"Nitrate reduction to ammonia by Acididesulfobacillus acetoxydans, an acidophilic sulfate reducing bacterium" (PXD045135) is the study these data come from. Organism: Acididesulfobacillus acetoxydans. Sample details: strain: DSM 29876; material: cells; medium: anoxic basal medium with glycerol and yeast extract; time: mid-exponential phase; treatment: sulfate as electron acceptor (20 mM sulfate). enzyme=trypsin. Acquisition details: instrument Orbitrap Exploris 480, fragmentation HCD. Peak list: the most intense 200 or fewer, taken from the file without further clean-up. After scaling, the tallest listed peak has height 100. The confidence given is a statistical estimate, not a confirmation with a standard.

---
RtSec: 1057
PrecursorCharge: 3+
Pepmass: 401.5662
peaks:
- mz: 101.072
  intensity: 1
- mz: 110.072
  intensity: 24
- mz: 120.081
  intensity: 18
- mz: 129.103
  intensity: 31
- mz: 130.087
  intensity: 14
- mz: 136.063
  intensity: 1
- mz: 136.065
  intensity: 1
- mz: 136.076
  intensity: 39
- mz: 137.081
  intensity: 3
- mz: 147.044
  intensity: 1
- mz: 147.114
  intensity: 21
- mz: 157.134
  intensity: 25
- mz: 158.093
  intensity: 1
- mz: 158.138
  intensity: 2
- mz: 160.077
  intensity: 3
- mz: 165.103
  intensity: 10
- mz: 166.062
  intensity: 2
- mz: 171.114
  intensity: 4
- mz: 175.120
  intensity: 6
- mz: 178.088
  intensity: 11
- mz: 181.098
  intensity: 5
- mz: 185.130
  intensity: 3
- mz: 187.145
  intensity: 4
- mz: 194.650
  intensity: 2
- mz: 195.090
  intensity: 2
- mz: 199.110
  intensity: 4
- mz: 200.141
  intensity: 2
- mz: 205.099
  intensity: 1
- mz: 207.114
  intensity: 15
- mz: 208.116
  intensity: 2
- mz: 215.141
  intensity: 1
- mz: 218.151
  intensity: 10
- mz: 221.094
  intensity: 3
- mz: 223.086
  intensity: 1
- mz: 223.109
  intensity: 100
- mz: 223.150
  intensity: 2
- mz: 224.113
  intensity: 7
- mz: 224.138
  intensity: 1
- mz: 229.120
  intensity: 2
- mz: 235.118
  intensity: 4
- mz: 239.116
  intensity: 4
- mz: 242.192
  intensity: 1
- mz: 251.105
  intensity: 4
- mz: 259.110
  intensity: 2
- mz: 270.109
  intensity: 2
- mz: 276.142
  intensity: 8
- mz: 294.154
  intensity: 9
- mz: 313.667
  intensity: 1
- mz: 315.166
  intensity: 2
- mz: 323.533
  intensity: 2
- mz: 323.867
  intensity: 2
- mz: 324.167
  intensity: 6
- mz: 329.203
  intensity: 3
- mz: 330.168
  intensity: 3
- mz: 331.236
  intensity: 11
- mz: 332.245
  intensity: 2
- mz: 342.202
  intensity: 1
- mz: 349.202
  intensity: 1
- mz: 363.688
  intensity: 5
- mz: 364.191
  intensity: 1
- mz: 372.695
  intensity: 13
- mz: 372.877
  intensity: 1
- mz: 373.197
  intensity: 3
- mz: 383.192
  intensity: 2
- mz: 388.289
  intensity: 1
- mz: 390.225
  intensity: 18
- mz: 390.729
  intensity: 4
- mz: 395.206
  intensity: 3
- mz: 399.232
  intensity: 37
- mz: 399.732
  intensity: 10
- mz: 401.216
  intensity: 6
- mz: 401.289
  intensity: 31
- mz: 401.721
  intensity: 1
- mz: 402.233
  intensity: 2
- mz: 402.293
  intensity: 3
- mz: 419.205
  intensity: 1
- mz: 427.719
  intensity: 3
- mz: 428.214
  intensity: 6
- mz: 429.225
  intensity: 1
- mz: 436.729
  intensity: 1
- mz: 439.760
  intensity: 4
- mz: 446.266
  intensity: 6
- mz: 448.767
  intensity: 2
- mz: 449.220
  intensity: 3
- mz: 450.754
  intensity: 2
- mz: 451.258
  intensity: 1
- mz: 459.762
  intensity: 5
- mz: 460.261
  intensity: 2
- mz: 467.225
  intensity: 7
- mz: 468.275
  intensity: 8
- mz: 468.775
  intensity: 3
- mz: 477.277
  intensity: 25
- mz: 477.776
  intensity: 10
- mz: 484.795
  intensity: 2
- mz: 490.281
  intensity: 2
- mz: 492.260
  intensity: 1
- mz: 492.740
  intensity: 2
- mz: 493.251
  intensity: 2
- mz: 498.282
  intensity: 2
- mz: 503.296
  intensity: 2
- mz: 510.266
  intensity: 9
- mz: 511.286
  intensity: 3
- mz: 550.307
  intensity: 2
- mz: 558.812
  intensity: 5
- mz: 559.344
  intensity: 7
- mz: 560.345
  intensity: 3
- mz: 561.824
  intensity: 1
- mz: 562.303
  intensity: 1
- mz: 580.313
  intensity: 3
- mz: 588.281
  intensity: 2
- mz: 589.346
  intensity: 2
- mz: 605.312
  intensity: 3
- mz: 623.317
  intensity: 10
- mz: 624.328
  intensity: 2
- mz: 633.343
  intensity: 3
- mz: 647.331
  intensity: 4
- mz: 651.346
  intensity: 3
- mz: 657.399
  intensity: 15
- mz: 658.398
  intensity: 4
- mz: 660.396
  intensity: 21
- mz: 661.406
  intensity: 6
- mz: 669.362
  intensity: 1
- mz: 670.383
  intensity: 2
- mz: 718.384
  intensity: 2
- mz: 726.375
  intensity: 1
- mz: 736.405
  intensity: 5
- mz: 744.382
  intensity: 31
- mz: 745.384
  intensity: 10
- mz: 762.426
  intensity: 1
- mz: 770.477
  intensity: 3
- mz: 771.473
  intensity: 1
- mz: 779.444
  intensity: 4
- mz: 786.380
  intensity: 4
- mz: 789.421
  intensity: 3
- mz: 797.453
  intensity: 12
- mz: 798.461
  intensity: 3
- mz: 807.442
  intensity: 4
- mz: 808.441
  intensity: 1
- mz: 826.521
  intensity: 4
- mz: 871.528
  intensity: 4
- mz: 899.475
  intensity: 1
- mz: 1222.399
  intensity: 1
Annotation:
- y1-H2O, 129.103
- y1-NH3, 130.087
- immonium Y, 136.076
- immonium Y 13C, 137.081
- y1, 147.114
- y3 2+, 194.650
- a2, 207.114
- a2 13C, 208.116
- y9 3+, 323.533
- y9 3+ 13C, 323.867
- y6 2+, 329.203
- y3, 388.289
- y9 2+, 484.795
- y6, 657.399
- y6 13C, 658.398
- y7, 770.477
- y7 13C, 771.473
- y8, 871.528
Assignment: AYPTLPGDLKK (0.98)
Molecular formula: C56H91N13O16; Calculated monoisotopic mass: 1201.6707 Da; Matched intensity: 18%; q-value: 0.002; Protein match: Periplasmic glycine betaine/choline-binding (Lipo)protein of an ABC-type transport system (Osmoprotectant binding protein) (DEACI_1148, A0A8S0Y2B3); Protein's organism: Acididesulfobacillus acetoxydans; Order taken from the database: A1-Y2, P6-D8, L9-K10
Likely co-fragmented peptide: AIFQPHTFSR (3+), giving y1 175.120, b2 185.130, b4 460.261, y4 510.266, y5 647.331, y6 744.382